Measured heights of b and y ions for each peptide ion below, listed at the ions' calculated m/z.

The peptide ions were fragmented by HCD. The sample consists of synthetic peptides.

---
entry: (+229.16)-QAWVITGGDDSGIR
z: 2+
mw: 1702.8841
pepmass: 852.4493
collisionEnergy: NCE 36
mz: [175.119, 288.203, 358.229, 429.266, 432.257, 547.283, 615.345, 714.414, 776.353, 827.498, 877.401, 928.545, 990.485, 1089.553, 1157.615, 1272.642, 1275.633, 1346.670, 1416.696]
rel: [32, 3, 62, 49, 100, 45, 52, 55, 14, 34, 27, 9, 30, 27, 7, 18, 28, 27, 8]
annotation: ["y1", "y2", "b1", "b2", "y4", "y5", "b3", "b4", "y8", "b5", "y9", "b6", "y10", "y11", "b9", "b10", "y12", "y13", "b12"]

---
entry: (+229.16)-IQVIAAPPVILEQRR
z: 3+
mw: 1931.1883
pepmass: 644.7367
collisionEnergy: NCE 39
mz: [175.119, 230.143, 294.664, 331.220, 343.254, 351.206, 407.748, 457.283, 459.279, 471.313, 505.809, 554.335, 570.381, 588.321, 589.854, 625.372, 681.914, 683.465, 701.405, 731.449, 754.502, 795.478, 814.489, 825.540, 879.546, 913.558, 1010.611, 1107.663, 1178.700, 1249.738, 1362.822]
rel: [63, 35, 2, 4, 43, 5, 7, 2, 14, 62, 24, 100, 98, 6, 14, 14, 15, 52, 10, 10, 78, 20, 9, 69, 5, 4, 15, 13, 3, 3, 1]
annotation: ["y1", "y3++", "y4++", "y2", "b1", "y5++", "y6++", "y7++", "y3", "b2", "y8++", "y9++", "b3", "y4", "y10++", "y11++", "y12++", "b4", "y5", "y13++", "b5", "y14++", "y6", "b6", "b14++", "y7", "y8", "y9", "y10", "y11", "y12"]

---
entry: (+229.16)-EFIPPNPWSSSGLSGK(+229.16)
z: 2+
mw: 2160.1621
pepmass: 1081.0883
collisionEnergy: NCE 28
mz: [359.213, 376.276, 433.297, 506.281, 520.329, 619.365, 690.435, 716.418, 771.909, 777.467, 828.451, 864.499, 927.514, 951.531, 1234.663, 1348.706, 1445.759, 1542.811]
rel: [7, 2, 3, 25, 5, 100, 2, 4, 57, 2, 1, 2, 6, 3, 6, 1, 2, 17]
annotation: ["b1", "y1", "y2", "b2", "y3", "b3", "y5", "b4", "y13++", "y6", "y14++", "y7", "b6", "y8", "y10", "y11", "y12", "y13"]

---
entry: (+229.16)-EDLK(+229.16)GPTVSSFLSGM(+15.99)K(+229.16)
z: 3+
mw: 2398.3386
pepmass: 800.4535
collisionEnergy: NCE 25
mz: [376.276, 472.794, 474.240, 580.333, 600.355, 649.890, 667.365, 693.406, 736.922, 780.449, 810.456, 866.998, 910.514, 939.025, 963.560, 1012.542, 1014.549, 1021.074, 1101.581]
rel: [11, 11, 44, 22, 11, 56, 56, 33, 33, 33, 67, 100, 56, 11, 56, 11, 11, 11, 22]
annotation: ["y1", "b4++", "b2", "y3", "b7++", "b8++", "y4", "b9++", "b10++", "y5", "b11++", "b12++", "b13++", "b14++", "y14++", "b15++", "y7", "y15++", "y8"]

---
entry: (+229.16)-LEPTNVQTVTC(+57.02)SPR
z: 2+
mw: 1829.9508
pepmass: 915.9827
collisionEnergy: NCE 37
mz: [175.119, 272.172, 343.254, 359.204, 472.297, 519.234, 524.266, 569.350, 620.282, 670.397, 719.350, 784.440, 820.398, 883.509, 948.457, 1011.567, 1047.525, 1161.568, 1211.683, 1262.616, 1312.731, 1359.669, 1488.711]
rel: [14, 18, 71, 7, 100, 6, 2, 5, 12, 6, 7, 31, 13, 20, 15, 11, 8, 7, 5, 6, 3, 64, 16]
annotation: ["y1", "y2", "b1", "y3", "b2", "y4", "y9++", "b3", "y5", "b4", "y6", "b5", "y7", "b6", "y8", "b7", "y9", "y10", "b9", "y11", "b10", "y12", "y13"]

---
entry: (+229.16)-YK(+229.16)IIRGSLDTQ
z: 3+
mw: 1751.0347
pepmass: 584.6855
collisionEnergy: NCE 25
mz: [147.076, 248.124, 375.749, 752.966, 803.490]
rel: [100, 44, 11, 56, 67]
annotation: ["y1", "y2", "b2++", "b9++", "b10++"]

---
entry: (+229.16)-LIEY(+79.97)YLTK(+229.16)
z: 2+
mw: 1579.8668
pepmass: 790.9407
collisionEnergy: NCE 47
mz: [343.254, 376.276, 456.338, 477.323, 585.381, 590.407, 753.471, 828.411, 991.474]
rel: [100, 36, 36, 26, 45, 13, 6, 12, 4]
annotation: ["b1", "y1", "b2", "y2", "b3", "y3", "y4", "b4", "b5"]

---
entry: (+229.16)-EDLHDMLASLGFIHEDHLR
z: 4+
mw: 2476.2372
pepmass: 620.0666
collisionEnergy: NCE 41
mz: [175.119, 288.203, 359.213, 362.695, 403.699, 420.208, 425.262, 460.241, 474.240, 485.729, 540.289, 542.271, 577.789, 587.324, 621.305, 669.331, 724.383, 806.390, 839.410, 919.474, 970.450, 1066.543, 1123.564, 1323.680, 1394.718]
rel: [25, 5, 9, 18, 9, 100, 32, 2, 83, 22, 9, 12, 4, 50, 2, 17, 3, 18, 7, 7, 2, 2, 6, 1, 1]
annotation: ["y1", "y2", "b1", "b4++", "y6++", "b5++", "y3", "y7++", "b2", "b6++", "y4", "b7++", "b8++", "b3", "b9++", "y5", "b4", "y6", "b5", "y7", "b6", "y8", "y9", "y11", "y12"]